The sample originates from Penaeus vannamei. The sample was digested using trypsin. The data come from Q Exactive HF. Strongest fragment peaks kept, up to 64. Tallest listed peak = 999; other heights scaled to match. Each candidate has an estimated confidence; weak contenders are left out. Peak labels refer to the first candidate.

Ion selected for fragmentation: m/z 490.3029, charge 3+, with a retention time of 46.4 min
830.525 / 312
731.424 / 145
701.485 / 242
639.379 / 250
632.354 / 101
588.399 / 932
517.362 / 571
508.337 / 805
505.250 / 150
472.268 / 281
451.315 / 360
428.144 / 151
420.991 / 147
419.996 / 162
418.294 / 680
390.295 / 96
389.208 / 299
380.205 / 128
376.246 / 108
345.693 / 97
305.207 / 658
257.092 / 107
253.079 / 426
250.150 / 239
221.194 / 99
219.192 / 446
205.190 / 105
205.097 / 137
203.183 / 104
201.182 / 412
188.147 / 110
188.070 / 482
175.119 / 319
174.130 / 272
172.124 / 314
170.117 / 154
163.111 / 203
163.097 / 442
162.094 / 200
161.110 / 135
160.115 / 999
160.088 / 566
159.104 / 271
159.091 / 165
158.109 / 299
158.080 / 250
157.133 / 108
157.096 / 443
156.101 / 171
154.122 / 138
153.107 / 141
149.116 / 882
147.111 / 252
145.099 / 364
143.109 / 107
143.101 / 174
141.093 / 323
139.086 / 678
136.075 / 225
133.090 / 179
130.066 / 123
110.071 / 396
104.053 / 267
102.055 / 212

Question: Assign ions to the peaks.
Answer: 451.315 is y1+ +K[iTRAQ8plex], 508.337 is y2+ +G, 639.379 is y3+ +M, 418.294 is b1+ +[iTRAQ8plex]-L, 517.362 is b2+ +V, 588.399 is b3+ +A, 701.485 is b4+ +L, 830.525 is b5+ +E, 102.055 is Imm-E, 104.053 is Imm-M

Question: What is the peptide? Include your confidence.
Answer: [iTRAQ8plex]-LVALEMGK[iTRAQ8plex]
Confidence in the match: very high, 99%

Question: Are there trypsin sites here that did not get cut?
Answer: None present.

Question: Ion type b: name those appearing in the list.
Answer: b1, b2, b3, b4 and b5.

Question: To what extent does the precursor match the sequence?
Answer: The error is -5.1 ppm, given a calculated m/z of 490.3054.

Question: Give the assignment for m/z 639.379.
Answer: The annotation at m/z 639.379 is y3+, which stands for the last 3 residues (MGK), charge 1+.